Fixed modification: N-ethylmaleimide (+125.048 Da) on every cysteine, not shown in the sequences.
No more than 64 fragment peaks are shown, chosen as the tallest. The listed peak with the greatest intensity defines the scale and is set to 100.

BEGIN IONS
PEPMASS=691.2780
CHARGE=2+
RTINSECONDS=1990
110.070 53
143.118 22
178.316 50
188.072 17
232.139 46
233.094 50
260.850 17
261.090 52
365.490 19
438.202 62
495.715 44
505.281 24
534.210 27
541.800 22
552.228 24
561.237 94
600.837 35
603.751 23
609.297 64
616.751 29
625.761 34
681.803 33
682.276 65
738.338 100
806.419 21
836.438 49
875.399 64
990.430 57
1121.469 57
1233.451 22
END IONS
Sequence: MEMDHETFEGR, probability 99%
PTMs: none
Monoisotopic mass: 1380.5438 Da
Matched intensity: 70%
Backbone bonds with an ion: 7 of 10
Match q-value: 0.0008
Neutral mass: 1380.541 Da
Identified fragments: y(2) = 232.139, y(5) = 609.297, y(6) = 738.338, y(7) = 875.399, y(7)^2 = 438.202, y(8) = 990.430, y(8)^2 = 495.715, y(9) = 1121.469, y(9)^2 = 561.237, y(10)^2 = 625.761, b(2) = 261.090, y(9)-H2O^2 = 552.228, y(10)-H2O^2 = 616.751, a(2) = 233.094, parent-H2O^2 = 682.276, immonium H = 110.070

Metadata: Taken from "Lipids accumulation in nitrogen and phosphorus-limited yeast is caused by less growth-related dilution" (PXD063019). The study's record names Yarrowia lipolytica and Rhodotorula toruloides. Recorded for this sample: strain: IFO0880; material: cells; method: label-free data-dependent acquisition, Orbitrap Fusion Lumos. The proteins underwent trypsin digestion. Tandem mass spectra were obtained by HCD.